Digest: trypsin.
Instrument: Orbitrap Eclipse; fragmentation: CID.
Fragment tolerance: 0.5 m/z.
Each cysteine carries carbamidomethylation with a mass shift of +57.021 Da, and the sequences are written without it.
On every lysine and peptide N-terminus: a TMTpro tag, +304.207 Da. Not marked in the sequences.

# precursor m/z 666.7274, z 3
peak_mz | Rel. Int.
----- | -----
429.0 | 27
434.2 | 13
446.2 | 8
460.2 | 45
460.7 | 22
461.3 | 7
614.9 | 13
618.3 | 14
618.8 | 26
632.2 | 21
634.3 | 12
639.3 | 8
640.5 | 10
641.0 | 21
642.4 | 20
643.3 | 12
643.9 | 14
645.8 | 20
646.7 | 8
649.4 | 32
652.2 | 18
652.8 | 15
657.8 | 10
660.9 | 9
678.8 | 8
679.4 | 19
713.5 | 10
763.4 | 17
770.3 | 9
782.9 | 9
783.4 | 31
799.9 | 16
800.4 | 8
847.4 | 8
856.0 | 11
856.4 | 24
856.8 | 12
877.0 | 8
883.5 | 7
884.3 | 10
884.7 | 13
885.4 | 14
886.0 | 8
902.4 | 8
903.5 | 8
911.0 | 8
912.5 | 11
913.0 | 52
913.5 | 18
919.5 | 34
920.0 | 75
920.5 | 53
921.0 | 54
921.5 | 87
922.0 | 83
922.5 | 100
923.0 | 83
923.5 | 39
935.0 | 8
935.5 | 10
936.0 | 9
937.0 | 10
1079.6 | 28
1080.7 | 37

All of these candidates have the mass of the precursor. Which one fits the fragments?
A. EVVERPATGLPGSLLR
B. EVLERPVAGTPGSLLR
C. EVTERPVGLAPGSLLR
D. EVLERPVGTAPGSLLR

The peptide is EVTERPVGLAPGSLLR (C). Matched b and y fragment ions: 9 for A, 9 for B, 16 for C and 10 for D.

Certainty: 0.98
Peak identities: b15++ at 913.0; b5++ at 460.2; b5 at 919.5; y15++ at 783.4; y11 at 1079.6; y6 at 642.4; b4 at 763.4; y12++ at 618.3; b1 at 434.2; b3 or b9-H2O++ at 634.3; b14++ at 856.0; y7 at 713.5; prec-H2O+++ at 660.9; b10++ at 678.8; b5-NH3 at 902.4; y9 at 883.5